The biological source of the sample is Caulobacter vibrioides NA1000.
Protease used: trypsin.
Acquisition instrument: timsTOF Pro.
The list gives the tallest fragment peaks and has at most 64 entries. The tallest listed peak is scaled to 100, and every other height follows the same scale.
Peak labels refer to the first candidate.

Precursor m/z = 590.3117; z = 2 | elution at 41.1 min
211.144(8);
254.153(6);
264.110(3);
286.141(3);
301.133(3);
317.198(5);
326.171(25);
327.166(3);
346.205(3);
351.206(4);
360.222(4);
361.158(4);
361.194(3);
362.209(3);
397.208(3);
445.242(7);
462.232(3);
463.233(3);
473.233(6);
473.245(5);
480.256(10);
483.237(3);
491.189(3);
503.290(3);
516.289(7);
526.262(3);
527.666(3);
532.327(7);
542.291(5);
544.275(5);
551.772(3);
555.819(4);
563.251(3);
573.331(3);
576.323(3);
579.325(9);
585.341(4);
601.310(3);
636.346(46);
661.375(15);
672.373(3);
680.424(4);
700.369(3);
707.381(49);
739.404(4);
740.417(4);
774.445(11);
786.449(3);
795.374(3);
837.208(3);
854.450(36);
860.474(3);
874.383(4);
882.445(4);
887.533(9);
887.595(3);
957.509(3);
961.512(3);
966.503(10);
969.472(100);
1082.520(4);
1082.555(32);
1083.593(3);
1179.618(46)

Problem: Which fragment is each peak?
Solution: {"969.472": "y9", "707.381": "y7", "1179.618": "prec", "636.346": "y6", "854.450": "y8", "1082.555": "y10", "326.171": "b3", "480.256": "y4", "579.325": "y5", "211.144": "b2", "445.242": "a4", "544.275": "b5", "317.198": "y3", "473.245": "b4", "700.369": "b7", "463.233": "y4-NH3", "526.262": "b5-H2O", "672.373": "a7"}

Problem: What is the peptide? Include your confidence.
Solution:
* PIDFAGVYAAR (firm, 99%)

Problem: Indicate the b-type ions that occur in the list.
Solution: b2, b3, b4, b5 and b7.

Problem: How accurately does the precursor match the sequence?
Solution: That is an error of +0.4 ppm, since the calculated m/z is 590.3115.

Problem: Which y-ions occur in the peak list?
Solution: y3, y4, y5, y6, y7, y8, y9 and y10.

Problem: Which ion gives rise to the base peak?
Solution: m/z 969.472: y9, the last 9 residues (DFAGVYAAR), charge 1+.